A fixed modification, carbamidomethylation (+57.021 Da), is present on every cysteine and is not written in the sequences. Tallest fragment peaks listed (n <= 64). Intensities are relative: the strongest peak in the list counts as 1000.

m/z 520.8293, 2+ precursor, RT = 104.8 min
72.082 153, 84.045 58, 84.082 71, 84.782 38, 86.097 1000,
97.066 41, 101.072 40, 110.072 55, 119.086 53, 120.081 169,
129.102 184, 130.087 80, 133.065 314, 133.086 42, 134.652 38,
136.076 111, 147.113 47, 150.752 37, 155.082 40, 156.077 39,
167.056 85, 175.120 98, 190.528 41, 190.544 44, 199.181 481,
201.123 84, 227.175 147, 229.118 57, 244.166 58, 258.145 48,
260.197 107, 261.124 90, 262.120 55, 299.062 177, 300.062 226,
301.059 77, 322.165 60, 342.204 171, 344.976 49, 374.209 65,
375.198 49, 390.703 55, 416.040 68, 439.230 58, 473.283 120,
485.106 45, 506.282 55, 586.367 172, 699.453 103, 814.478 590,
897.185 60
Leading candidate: LIDILNAIR (very strong)
Elemental formula: C47H85N13O13 | Calculated mass: 1039.6390 Da | Precursor error: +4.9 ppm | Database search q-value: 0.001 | From protein: ATP-dependent DNA helicase RRM3 (RRM3, P38766) | Residues: 420-428 | Organism: Saccharomyces cerevisiae
Explained peaks: 175.120: y1 | 473.283: y4 | 586.367: y5 | 699.453: y6 | 814.478: y7 | 227.175: b2 | 342.204: b3 | 199.181: a2 | 201.123: int. ID-CO | 229.118: int. ID | 86.097: Imm-L/I

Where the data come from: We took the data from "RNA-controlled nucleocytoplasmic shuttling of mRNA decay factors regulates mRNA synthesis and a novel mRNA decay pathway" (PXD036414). Sample source (organism): Saccharomyces cerevisiae. Recorded for this sample: treatment: anti-FLAG pull-down (bait Xrn1-FLAG); extract: SDS-PAGE in-gel tryptic digest. Digest: trypsin. Instrument used: Q Exactive. Fragmentation used: HCD.